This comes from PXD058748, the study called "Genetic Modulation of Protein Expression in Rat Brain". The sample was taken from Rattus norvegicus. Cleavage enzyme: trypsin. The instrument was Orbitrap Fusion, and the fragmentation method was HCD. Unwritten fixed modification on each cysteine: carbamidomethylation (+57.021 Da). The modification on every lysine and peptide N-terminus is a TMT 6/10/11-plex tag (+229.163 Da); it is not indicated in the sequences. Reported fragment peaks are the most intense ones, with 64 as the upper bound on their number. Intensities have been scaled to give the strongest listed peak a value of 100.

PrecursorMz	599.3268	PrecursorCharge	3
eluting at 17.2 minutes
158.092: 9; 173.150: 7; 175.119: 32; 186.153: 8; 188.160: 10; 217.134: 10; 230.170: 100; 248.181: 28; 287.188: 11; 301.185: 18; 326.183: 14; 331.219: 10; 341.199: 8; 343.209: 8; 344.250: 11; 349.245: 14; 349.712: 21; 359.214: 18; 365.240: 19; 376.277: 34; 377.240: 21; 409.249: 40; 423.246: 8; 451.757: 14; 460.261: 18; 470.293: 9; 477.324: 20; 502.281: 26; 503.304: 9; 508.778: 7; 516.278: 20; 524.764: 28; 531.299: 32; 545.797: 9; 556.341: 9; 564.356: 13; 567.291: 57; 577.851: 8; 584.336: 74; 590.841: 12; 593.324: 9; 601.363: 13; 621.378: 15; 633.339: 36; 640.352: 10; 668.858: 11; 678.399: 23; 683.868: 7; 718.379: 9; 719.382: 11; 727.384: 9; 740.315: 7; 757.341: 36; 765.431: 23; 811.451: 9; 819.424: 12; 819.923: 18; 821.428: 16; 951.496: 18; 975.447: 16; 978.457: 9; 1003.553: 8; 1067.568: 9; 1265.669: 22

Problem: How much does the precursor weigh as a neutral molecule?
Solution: In daltons, 1794.959, from (m/z − 1.00728) × 3.

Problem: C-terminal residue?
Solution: It is lysine (K).

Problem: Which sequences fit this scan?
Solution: RTNPFGESGGSTK
Probability: 0.98
Runners-up: -

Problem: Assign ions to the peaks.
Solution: y1 376.277 | y2 477.324 | y3 564.356 | y4 621.378 | y5 678.399 | y6 765.431 | y8 951.496 | b3 601.363 | b3++ 301.185 | b4++ 349.712 | b5++ 423.246 | b6++ 451.757 | b7++ 516.278 | b2-NH3 470.293 | b3-NH3 584.336 | b4-NH3++ 341.199 | p-H2O+++ 593.324 | cleaved tag 230.170

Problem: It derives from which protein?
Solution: Adaptor protein, phosphotyrosine interacting with PH domain and leucine zipper 1 (Appl1, A0ABK0M7T7), residues 477 to 489.

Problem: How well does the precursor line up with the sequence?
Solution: A theoretical m/z of 599.3283 puts the error at -2.5 ppm.

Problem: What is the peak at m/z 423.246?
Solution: The ion at m/z 423.246 is b5++, corresponding to the first 5 residues (RTNPF), charge 2+.